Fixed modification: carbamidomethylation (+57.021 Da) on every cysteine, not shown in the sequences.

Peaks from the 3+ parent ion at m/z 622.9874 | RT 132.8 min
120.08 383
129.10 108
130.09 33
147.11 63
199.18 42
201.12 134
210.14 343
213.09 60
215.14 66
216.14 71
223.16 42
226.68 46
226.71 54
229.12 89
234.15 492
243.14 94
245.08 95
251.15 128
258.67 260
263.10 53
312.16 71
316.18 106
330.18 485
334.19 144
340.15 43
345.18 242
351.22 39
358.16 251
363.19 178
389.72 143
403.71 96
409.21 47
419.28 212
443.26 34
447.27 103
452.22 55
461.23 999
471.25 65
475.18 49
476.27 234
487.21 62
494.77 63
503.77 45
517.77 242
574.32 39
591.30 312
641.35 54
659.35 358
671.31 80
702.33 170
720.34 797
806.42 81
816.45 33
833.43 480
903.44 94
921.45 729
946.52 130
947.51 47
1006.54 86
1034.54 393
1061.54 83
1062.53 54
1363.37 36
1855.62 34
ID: LRFETYQ[Ammonia-loss]LIWQQMK
Reliability: long shot
Labelled peaks: imm. F = 120.08, y1-H2O = 129.10, y1-NH3 = 130.09, y1 = 147.11, b7-H2O 2+ = 452.22, b7 2+ = 461.23, b8 2+ = 517.77, b9 2+ = 574.32, y5 = 720.34, y6 = 833.43, b7-H2O = 903.44, b7 = 921.45, y7 = 946.52, a8 = 1006.54, b8 = 1034.54

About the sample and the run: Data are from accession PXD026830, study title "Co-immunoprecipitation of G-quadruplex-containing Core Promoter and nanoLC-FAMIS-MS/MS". The analysed material came from Homo sapiens. The study asks how G-quadruplex structures in core promoter DNA influence transcription by identifying nuclear proteins that bind a biotin-labeled G4-forming core promoter DNA. Pull-downs with HEK293T nuclear extract were done with or without the G4-stabilizing ligand TMPyP4 (20 µM). Recorded for this sample: strain: HEK293T; material: nuclear extract; extract: pull-down with biotinylated G4-containing core promoter DNA; treatment: vehicle (DMSO). Proteins were proteolysed with trypsin. Spectra were recorded on Orbitrap Exploris 480 using HCD fragmentation.